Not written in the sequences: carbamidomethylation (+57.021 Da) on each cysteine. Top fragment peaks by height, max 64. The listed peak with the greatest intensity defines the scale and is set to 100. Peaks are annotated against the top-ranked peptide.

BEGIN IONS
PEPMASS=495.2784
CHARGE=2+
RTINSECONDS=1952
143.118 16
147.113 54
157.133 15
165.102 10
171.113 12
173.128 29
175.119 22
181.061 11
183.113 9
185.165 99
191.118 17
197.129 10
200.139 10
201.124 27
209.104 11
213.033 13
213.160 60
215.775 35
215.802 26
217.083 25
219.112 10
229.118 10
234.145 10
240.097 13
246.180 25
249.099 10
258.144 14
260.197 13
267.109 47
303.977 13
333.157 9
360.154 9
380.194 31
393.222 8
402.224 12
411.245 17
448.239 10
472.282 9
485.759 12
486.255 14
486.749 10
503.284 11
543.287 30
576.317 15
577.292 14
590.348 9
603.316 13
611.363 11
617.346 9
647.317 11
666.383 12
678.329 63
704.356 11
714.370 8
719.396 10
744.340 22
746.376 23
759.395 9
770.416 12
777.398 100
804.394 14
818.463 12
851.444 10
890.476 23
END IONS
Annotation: {"y1 +K": 147.113, "y2 +V": 246.180, "y4 +SD": 448.239, "y6 +TE": 678.329, "y7 +V": 777.398, "y8 +L": 890.476, "b2 +VL": 213.160, "y7-H2O": 759.395, "y7-H2O 2+": 380.194, "a2": 185.165}
Candidates, best first: {"VLVTESDVK": 0.99}
Modified residues: none | Chemical formula: C43H76N10O16 | Error: -1.8 ppm | Matched intensity: 37% | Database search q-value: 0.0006 | Species: Bos taurus | Observed mass: 988.542 Da | Stretches of unproven order: T4-E5, S6-D7

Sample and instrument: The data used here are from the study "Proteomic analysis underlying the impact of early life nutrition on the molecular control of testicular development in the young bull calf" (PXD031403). Species of origin: Bos taurus. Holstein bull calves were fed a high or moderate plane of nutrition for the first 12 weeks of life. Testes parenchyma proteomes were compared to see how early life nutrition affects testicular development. Sample conditions: material: testes parenchyma. The protein sample was treated with trypsin for digestion. Measured on Q Exactive (HCD).